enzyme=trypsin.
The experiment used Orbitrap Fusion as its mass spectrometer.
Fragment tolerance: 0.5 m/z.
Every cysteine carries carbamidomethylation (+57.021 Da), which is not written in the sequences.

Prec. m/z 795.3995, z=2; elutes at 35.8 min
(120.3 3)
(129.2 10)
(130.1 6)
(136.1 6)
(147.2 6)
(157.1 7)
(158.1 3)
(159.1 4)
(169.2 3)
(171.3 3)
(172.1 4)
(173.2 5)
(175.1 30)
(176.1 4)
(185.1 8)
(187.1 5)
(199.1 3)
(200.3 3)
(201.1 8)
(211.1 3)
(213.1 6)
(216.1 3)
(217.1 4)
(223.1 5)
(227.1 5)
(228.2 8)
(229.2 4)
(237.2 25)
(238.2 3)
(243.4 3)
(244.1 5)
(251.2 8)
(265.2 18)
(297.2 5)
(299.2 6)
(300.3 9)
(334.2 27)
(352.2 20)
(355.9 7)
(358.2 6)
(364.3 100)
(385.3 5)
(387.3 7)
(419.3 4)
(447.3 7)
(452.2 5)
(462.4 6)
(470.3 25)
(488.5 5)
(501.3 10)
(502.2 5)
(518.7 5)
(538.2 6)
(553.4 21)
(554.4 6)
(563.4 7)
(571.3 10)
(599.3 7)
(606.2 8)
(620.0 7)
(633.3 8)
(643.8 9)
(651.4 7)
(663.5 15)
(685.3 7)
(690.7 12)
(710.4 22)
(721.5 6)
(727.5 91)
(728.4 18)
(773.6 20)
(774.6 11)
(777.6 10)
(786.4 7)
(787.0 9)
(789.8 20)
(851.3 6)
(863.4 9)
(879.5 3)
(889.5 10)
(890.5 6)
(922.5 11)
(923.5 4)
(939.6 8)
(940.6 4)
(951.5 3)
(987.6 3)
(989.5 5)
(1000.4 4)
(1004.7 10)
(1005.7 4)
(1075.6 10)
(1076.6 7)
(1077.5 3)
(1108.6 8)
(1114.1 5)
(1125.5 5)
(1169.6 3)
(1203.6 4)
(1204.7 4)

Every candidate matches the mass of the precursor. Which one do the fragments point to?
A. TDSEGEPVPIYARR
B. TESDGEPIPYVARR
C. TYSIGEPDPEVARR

The answer is C, TYSIGEPDPEVARR.

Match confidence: high, 99%
Interpreted peaks: 727.5 (y6), 175.1 (y1), 334.2 (b3-H2O), 237.2 (a2), 470.3 (y8^2+), 710.4 (y6-NH3), 352.2 (b3), 728.4 (y6 M+1), 265.2 (b2), 663.5 (y12^2+), 922.5 (y8-NH3), 501.3 (y4), 863.4 (b8), 633.3 (b6-H2O), 939.6 (y8), 1108.6 (y10-NH3), 651.4 (b6), 447.3 (b4-H2O), 157.1 (y1-H2O), 136.1 (imm Y), 385.3 (y3-NH3), 940.6 (y8 M+1), 923.5 (y8-NH3 M+1)